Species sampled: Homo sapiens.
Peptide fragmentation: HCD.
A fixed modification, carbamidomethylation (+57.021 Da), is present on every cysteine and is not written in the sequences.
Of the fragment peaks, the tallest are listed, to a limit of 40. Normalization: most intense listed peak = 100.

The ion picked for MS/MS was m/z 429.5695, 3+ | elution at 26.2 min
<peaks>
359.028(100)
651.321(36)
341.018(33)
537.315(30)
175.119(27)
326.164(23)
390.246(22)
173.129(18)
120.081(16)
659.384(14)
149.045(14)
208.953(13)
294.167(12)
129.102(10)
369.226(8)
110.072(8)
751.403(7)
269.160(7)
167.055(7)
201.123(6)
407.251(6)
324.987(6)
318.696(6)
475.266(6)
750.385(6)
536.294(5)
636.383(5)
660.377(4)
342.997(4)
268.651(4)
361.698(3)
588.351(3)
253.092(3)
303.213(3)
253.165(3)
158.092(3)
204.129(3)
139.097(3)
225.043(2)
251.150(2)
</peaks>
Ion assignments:
175.119,y1 +R
303.213,y2 +K
390.246,y3 +S
537.315,y4 +F
269.160,y4²⁺
636.383,y5 +V
318.696,y5²⁺
751.403,y6 +D
294.167,b2 +RH
407.251,b3 +L
204.129,b3²⁺
536.294,b4 +E
268.651,b4²⁺
651.321,b5 +D
326.164,b5²⁺
750.385,b6 +V
158.092,y1-NH3
251.150,int HL
110.072,imm(H)
120.081,imm(F)
Best hit: RHLEDVFSKR
Estimated confidence: 99%
Molecular formula: C56H91N19O16
Error: -1.9 ppm
Protein: Beta-Ala-His dipeptidase (CNDP1, Q96KN2)
Protein's organism: Homo sapiens